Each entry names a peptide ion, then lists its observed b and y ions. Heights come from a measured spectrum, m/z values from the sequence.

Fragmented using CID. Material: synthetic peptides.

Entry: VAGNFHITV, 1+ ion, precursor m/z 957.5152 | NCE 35
332.218; 1 y(3)+,
342.177; 1 b(4)+,
469.277; 5 y(4)+,
489.246; 1 b(5)+,
616.345; 2 y(5)+,
626.305; 23 b(6)+,
730.388; 1 y(6)+,
739.389; 100 b(7)+,
787.410; 6 y(7)+,
840.436; 25 b(8)+,
858.447; 3 y(8)+

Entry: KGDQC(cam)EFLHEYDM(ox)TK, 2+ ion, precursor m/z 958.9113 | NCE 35
301.151; 11 b(3)+,
395.196; 28 y(3)+,
429.209; 1 b(4)+,
433.179; 1 b(7)++,
510.223; 11 y(4)+,
589.240; 4 b(5)+,
673.286; 40 y(5)+,
704.304; 10 b(11)++,
718.282; 15 b(6)+,
744.810; 2 y(11)++,
761.817; 24 b(12)++,
802.329; 38 y(6)+,
808.840; 21 y(12)++,
835.335; 20 b(13)++,
865.351; 19 b(7)+,
866.353; 32 y(13)++,
885.859; 37 b(14)++,
894.864; 100 y(14)++,
939.388; 65 y(7)+,
978.435; 50 b(8)+,
1052.472; 22 y(8)+,
1115.494; 54 b(9)+,
1199.540; 18 y(9)+,
1244.536; 60 b(10)+,
1328.583; 7 y(10)+,
1407.600; 28 b(11)+,
1488.613; 4 y(11)+,
1522.627; 72 b(12)+,
1616.672; 15 y(12)+,
1669.662; 3 b(13)+,
1770.710; 1 b(14)+,
1788.720; 2 y(14)+

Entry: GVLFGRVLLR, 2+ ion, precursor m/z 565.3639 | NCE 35
175.119; 33 y(1)+,
270.181; 18 b(3)+,
288.203; 13 y(2)+,
328.732; 3 y(5)++,
357.243; 5 y(6)++,
401.287; 14 y(3)+,
417.250; 2 b(4)+,
430.777; 14 y(7)++,
474.271; 2 b(5)+,
478.308; 1 b(9)++,
487.319; 24 y(8)++,
500.355; 33 y(4)+,
536.853; 6 y(9)++,
630.372; 17 b(6)+,
656.457; 1 y(5)+,
713.478; 8 y(6)+,
729.441; 9 b(7)+,
842.525; 34 b(8)+,
860.547; 8 y(7)+,
955.609; 100 b(9)+,
973.631; 16 y(8)+

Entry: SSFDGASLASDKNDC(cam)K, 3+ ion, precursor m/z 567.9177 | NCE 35
175.071; 4 b(2)+,
211.589; 1 y(3)++,
268.610; 1 y(4)++,
307.143; 5 y(2)+,
322.140; 1 b(3)+,
332.658; 1 y(5)++,
390.171; 1 y(6)++,
422.170; 1 y(3)+,
433.687; 1 y(7)++,
437.167; 3 b(4)+,
469.206; 1 y(8)++,
494.188; 1 b(5)+,
525.748; 1 y(9)++,
536.213; 1 y(4)+,
569.264; 1 y(10)++,
583.770; 1 b(12)++,
604.782; 3 y(11)++,
633.293; 14 y(12)++,
640.791; 1 b(13)++,
652.257; 1 b(7)+,
664.308; 1 y(5)+,
690.807; 39 y(13)++,
698.305; 3 b(14)++,
764.341; 100 y(14)++,
765.341; 16 b(8)+,
778.320; 1 b(15)++,
779.335; 1 y(6)+,
807.857; 5 y(15)++,
836.378; 1 b(9)+,
866.367; 1 y(7)+,
923.411; 1 b(10)+,
937.404; 1 y(8)+,
1038.438; 1 b(11)+,
1050.488; 1 y(9)+,
1137.521; 1 y(10)+,
1166.532; 1 b(12)+,
1208.558; 1 y(11)+